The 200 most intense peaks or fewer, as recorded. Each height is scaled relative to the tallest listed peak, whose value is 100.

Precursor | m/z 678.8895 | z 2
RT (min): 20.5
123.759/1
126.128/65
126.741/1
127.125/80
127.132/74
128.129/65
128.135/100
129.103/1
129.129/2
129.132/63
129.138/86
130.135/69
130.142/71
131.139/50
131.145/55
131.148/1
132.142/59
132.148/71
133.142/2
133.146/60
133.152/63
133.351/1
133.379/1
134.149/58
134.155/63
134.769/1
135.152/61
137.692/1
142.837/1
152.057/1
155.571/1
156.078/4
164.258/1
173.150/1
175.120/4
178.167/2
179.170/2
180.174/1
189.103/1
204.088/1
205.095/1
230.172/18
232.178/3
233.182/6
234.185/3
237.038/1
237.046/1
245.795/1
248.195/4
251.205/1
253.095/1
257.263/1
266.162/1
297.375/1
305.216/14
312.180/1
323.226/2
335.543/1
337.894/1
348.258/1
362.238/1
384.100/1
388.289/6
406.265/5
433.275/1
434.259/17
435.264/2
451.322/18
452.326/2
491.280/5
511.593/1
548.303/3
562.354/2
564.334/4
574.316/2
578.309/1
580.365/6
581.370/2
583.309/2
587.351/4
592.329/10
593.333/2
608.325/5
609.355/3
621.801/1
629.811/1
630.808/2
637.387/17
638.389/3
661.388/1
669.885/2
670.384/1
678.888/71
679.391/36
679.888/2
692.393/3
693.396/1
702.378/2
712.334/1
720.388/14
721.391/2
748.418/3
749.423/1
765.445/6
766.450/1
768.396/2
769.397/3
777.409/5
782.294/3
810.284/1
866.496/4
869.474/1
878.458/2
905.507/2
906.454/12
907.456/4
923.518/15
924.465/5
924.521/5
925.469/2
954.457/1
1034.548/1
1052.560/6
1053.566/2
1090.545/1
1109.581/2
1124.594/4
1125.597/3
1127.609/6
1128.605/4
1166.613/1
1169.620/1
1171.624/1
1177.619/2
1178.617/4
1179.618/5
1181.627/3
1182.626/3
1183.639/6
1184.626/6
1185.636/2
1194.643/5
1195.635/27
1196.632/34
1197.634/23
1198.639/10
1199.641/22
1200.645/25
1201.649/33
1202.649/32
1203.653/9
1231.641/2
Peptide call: (+304.21)-EGTQGEK(+304.21) (prob. 99%)
Chemical formula: C45[13C]14H99N11[15N]4O20
Calculated monoisotopic mass: 1355.7542 Da
Mass error: +7.6 ppm
Backbone bonds with an ion: 6 of 6
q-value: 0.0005
Assigned peaks:
mz,ion
126.128,tag reporter
127.125,tag reporter
127.132,tag reporter
128.129,tag reporter
128.135,tag reporter
129.129,tag reporter
129.132,tag reporter
129.138,tag reporter
130.135,tag reporter
130.142,tag reporter
131.139,tag reporter
131.145,tag reporter
131.148,tag reporter
132.142,tag reporter
132.148,tag reporter
133.142,tag reporter
133.146,tag reporter
133.152,tag reporter
134.149,tag reporter
134.155,tag reporter
135.152,tag reporter
305.216,whole tag
406.265,a1
434.259,b1
435.264,b1 M+1
451.322,y1
452.326,y1 M+1
491.280,b2
562.354,y2-H2O
564.334,a3
574.316,b3-H2O
580.365,y2
581.370,y2 M+1
592.329,b3
593.333,b3 M+1
637.387,y3
638.389,y3 M+1
669.885,precursor-H2O++
670.384,precursor-H2O++ M+1
678.888,precursor++
679.391,precursor++ M+1
679.888,precursor++ M+2
692.393,a4
693.396,a4 M+1
702.378,b4-H2O
720.388,b4
721.391,b4 M+1
748.418,y4-NH3
749.423,y4-NH3 M+1
765.445,y4
766.450,y4 M+1
777.409,b5
866.496,y5
878.458,a6
905.507,y6-H2O
906.454,b6
907.456,b6 M+1
923.518,y6
924.521,y6 M+1

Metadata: Taxonomy: Mus musculus. Recorded for this sample: run type: fraction series; material: hippocampus; fraction: 27. Digestion enzyme: trypsin. Instrument: Orbitrap Exploris 480, HCD.